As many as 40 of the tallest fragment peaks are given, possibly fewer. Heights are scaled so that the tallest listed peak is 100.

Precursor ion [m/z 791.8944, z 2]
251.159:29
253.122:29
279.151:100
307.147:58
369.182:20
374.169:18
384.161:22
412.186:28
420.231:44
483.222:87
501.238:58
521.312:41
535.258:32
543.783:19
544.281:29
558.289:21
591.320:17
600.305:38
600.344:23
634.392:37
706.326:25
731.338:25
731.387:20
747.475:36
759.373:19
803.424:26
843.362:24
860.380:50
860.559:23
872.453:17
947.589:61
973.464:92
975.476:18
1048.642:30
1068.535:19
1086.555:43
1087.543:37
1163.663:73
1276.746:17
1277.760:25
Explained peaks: {"253.122": "y2", "384.161": "y3", "412.186": "b4-H2O", "483.222": "b5-H2O", "501.238": "b5", "600.305": "b6", "731.338": "b7", "843.362": "b8-NH3", "860.380": "b8", "973.464": "b9", "1068.535": "b10-H2O", "1086.555": "b10"}
Candidates:
- DVNTAVMELLIMAY, probability 99%
Mods: none
Elemental formula: C70H115N15O22S2
Calculated monoisotopic mass: 1581.7783 Da
Precursor error: -2.5 ppm
Matched intensity: 36%
Backbone bonds with an ion: 8 of 13
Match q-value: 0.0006
Organism: Homo sapiens
Measured neutral mass: 1581.774 Da
Peptide ends: one end was not made by the enzyme
Order not fixed by the main ion series: D1-A5, A13-Y14

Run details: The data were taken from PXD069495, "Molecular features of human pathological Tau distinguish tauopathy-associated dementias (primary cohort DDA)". This sample is of Homo sapiens origin. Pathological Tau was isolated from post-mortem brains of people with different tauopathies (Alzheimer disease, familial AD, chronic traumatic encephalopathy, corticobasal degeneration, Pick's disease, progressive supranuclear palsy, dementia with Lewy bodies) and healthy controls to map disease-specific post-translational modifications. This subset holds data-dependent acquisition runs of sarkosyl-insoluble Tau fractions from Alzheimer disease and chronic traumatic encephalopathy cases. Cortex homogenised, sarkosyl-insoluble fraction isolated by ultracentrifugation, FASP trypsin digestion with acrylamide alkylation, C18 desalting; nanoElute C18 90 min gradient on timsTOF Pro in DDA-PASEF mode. Proteolytic enzyme: trypsin. Mass spectrometer used: timsTOF Pro.